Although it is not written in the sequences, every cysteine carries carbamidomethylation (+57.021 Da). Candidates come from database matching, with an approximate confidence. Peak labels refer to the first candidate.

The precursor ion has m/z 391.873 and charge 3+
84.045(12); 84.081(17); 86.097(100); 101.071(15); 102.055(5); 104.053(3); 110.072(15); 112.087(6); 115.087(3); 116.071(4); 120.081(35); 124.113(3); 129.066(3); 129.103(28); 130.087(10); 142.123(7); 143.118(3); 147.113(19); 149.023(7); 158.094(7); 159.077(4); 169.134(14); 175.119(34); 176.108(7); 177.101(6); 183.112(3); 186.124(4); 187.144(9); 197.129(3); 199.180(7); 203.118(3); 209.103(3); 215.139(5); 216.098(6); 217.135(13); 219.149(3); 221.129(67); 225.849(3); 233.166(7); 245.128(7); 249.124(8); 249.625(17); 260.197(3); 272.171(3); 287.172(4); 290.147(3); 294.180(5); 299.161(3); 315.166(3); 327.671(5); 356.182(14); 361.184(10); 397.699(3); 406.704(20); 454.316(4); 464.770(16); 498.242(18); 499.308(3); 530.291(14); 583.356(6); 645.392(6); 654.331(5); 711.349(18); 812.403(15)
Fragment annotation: 86.097 imm L/I, 221.129 a2, 120.081 imm F, 175.119 y1, 406.704 y8++, 498.242 y4, 711.349 y7, 249.625 y4++, 110.072 imm H, 812.403 y8, 356.182 y7++, 361.184 y3, 187.144 int. IT-CO, 249.124 b2, 158.094 y1-NH3, 216.098 int. TGG, 112.087 imm R-NH3, 654.331 y6, 327.671 y6++, 215.139 int. IT, 159.077 int. TG, 299.161 y5++, 197.129 int. IT-H2O, 290.147 y2, 397.699 y8-H2O++, 209.103 int. HA, 315.166 int. TGGV
Possible peptides:
1) TFITGGVHADR (almost certain)
PTMs: none
Molecular formula: C51H80N16O16
Explained intensity: 61%
Measured neutral mass: 1172.597 Da
Stretches of unproven order: T1-F2

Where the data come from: The sample under study is from Streptomyces peucetius subsp. caesius. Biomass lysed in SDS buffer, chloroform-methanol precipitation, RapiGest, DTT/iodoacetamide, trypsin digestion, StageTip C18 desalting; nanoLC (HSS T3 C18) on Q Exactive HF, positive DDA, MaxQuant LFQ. For digestion, trypsin was used. Fragmentation was carried out by HCD, with Q Exactive HF as the instrument.